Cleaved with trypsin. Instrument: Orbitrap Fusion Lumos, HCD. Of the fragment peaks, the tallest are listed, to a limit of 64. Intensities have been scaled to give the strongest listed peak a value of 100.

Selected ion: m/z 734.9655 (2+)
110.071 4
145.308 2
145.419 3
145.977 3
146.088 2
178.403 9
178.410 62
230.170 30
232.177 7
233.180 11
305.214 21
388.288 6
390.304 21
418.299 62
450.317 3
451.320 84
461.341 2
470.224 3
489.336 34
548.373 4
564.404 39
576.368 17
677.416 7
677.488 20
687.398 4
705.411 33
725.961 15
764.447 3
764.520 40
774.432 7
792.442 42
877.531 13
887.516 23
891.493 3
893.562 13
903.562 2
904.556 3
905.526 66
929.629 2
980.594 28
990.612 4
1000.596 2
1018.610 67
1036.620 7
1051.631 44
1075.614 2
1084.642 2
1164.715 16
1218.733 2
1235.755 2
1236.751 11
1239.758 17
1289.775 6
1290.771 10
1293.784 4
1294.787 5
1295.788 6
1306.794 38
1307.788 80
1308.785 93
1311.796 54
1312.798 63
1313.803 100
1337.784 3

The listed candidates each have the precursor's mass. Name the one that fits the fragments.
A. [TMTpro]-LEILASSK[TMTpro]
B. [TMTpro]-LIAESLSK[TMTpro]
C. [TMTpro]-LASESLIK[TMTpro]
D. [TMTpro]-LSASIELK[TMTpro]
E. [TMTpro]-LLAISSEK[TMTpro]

Candidate C. Match counts for b and y ions: 4 for A, 4 for B, 14 for C, 8 for D and 4 for E.

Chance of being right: 99%
Matched peaks: {"tag ion": 305.214, "a1+": 390.304, "b1+": 418.299, "y1+": 451.320, "a2+": 461.341, "b2+": 489.336, "a3+": 548.373, "y2+": 564.404, "b3+": 576.368, "a4+": 677.416, "y3+": 677.488, "b4-H2O+": 687.398, "b4+": 705.411, "p-H2O++": 725.961, "a5+": 764.447, "y4+": 764.520, "b5-H2O+": 774.432, "b5+": 792.442, "a6+": 877.531, "b6-H2O+": 887.516, "y5+": 893.562, "b6+": 905.526, "y6+": 980.594, "a7+": 990.612, "b7-H2O+": 1000.596, "b7+": 1018.610, "y7+": 1051.631}